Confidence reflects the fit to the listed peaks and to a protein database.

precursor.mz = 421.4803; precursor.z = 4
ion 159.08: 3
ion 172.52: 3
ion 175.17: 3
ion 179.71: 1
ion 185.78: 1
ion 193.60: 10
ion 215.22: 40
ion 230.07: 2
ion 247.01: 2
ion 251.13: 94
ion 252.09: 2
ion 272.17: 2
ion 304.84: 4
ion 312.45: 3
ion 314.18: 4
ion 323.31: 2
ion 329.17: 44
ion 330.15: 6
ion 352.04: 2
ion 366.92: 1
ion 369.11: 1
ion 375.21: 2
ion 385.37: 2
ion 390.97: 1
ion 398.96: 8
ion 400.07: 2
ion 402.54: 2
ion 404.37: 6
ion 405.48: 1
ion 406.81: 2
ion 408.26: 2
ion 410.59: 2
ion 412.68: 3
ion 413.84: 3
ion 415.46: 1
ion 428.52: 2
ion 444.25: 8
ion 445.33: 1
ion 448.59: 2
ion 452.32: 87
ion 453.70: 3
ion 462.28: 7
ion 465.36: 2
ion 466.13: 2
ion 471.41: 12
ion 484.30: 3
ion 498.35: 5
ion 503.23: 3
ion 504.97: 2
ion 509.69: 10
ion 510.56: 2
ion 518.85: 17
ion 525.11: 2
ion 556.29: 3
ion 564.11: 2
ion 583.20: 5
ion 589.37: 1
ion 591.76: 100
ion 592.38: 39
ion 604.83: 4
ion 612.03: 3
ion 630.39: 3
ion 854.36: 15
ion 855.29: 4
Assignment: (tmt)-RDPGRELWDGPR - high, 98%
Formula: C70[13C]4H116N23[15N]O21 | Intensity explained: 61% | Backbone bonds with an ion: 7 of 11 | Source protein: Xaa-Pro aminopeptidase 3 (Xpnpep3, B7ZMP1) | Precursor neutral mass: 1681.892 Da
Peaks accounted for: W immonium at 159.08 | y1+ at 175.17 | b1++ at 193.60 | b2++ at 251.13 | y2+ at 272.17 | y3+ at 329.17 | y4+ at 444.25 | y4+ isotope at 445.33 | b9+++ at 452.32 | b2-NH3+ at 484.30 | y10++ at 591.76 | y5+ at 630.39 | y7-H2O+ at 854.36 | y7-H2O+ isotope at 855.29

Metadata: Organism of origin: Mus musculus. Digest: trypsin. The spectra come from LTQ Orbitrap Velos, and fragmentation was by CID. Fragment m/z values are accurate only to about 0.5.